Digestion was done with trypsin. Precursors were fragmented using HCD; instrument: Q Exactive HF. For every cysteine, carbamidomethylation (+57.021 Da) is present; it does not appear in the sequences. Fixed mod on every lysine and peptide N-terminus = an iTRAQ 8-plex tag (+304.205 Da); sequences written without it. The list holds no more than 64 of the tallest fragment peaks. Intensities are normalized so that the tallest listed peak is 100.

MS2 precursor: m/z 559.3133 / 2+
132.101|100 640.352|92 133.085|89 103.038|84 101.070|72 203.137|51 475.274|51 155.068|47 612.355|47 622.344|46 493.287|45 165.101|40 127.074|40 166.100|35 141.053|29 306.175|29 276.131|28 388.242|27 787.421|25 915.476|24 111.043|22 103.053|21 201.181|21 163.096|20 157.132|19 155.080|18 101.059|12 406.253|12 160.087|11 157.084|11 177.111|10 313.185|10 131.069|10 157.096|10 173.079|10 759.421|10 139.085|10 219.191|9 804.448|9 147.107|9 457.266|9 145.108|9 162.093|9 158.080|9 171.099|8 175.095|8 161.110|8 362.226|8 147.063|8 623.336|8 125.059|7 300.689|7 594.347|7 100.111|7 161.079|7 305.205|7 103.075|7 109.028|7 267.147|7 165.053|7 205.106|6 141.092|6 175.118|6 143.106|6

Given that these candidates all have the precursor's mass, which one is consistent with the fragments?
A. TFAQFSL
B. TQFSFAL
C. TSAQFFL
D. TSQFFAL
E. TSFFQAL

E, which is TSFFQAL. Ion matches (b and y): 2 for A, 4 for B, 3 for C, 5 for D and 7 for E.

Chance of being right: 99%
Assigned peaks: 101.070 (Q immonium), 132.101 (y1), 203.137 (y2), 313.185 (y3-H2O), 406.253 (b1), 475.274 (b2-H2O), 493.287 (b2), 612.355 (a3), 622.344 (b3-H2O), 640.352 (b3), 759.421 (a4), 787.421 (b4), 915.476 (b5)